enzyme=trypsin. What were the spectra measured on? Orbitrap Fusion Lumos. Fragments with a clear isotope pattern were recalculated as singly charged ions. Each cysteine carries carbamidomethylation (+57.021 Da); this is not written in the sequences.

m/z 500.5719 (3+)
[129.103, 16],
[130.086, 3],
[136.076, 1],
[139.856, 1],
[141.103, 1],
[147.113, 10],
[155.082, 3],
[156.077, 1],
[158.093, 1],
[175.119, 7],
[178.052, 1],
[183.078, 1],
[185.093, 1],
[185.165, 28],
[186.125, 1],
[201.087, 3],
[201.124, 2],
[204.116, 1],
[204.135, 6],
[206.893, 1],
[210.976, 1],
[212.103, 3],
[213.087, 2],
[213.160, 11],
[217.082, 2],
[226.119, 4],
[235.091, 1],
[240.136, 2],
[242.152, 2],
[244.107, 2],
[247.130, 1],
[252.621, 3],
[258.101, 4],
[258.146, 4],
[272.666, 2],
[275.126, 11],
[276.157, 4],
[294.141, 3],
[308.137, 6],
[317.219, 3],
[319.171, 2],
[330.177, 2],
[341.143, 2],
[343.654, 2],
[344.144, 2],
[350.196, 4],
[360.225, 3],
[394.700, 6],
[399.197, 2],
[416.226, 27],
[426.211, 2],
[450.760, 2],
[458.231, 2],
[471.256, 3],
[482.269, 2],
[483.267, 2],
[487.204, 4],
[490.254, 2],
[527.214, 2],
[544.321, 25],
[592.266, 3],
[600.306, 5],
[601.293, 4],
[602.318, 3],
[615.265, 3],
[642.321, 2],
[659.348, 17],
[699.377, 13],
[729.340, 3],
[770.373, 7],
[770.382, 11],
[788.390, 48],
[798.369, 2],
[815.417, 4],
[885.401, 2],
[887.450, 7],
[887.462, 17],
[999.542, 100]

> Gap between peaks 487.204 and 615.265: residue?
That is a gap of 128.061, so it matches glutamine (Q) (residue mass 128.059).

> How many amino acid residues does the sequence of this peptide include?
Its length is 14 residues.

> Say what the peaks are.
y1+ 147.113, y2+ 204.135, y4+ 360.225, y6+ 602.318, y7+ 699.377, y7++ 350.196, b2+ 275.126, b4+ 487.204, b4++ 244.107, b5+ 615.265, b5++ 308.137, b6++ 343.654, y1-H2O+ 129.103, y1-NH3+ 130.086, y2-H2O+ 186.125, y5-NH3+ 471.256, y8-NH3++ 399.197, a2+ 247.130

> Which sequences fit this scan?
HHPDQADPNQGVGK
Confidence in the match: 0.99